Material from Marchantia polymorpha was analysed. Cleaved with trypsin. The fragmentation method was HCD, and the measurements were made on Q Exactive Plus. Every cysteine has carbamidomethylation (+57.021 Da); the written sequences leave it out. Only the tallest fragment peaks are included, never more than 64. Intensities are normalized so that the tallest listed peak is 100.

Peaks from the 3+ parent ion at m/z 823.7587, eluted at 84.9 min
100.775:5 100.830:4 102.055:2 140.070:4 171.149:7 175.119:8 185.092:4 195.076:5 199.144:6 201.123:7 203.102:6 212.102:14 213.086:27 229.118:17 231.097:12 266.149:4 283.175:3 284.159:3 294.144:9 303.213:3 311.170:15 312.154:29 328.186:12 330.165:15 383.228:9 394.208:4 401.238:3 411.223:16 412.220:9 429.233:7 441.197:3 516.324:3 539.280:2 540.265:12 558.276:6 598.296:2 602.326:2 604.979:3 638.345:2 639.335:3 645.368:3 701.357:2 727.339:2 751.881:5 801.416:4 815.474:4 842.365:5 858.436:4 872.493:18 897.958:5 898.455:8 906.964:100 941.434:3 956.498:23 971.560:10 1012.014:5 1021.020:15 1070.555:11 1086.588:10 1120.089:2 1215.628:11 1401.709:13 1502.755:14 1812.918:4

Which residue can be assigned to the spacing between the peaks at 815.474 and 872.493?
A gap of 57.019 fits glycine (G), residue mass 57.021.

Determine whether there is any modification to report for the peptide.
Nope.

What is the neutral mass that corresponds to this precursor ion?
2468.254 Da, the result of (m/z minus 1.00728) times 3.

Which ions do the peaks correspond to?
y1 (175.119), y2 (303.213), y4 (516.324), y5 (645.368), y7 (815.474), y8 (872.493), y9 (971.560), y10 (1086.588), y11 (1215.628), y12 (1401.709), y12++ (701.357), y13 (1502.755), y13++ (751.881), y14++ (801.416), y15++ (858.436), y16 (1812.918), y16++ (906.964), y17++ (956.498), y18++ (1021.020), y19++ (1070.555), y20++ (1120.089), b2 (231.097), b3 (330.165), b4 (429.233), b5 (558.276), y16-H2O++ (897.958), y16-NH3++ (898.455), y18-H2O++ (1012.014), b2-H2O (213.086), b3-H2O (312.154), b4-H2O (411.223), b5-H2O (540.265), b6-H2O (639.335), a1 (102.055), a2 (203.102), a4 (401.238), internal-VV-CO (171.149), internal-VV (199.144), internal-TV (201.123), internal-PN (212.102), internal-VE (229.118), internal-VPN (311.170), internal-VVE (328.186), internal-PNVT (412.220), internal-PNVTW (598.296), internal-PNVTWE (727.339)

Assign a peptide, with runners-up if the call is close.
ETVVEVPNVTWEDVGGLENVKR - almost certain, 99%

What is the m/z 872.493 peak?
Ion: y8. m/z: 872.493. Corresponds to the last 8 residues (GGLENVKR), charge 1+.

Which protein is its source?
Uncharacterized protein (AXG93_1200s1510, A0A176WJS4), residues 478 to 499.

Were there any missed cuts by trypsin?
The peptide has 1, after K21.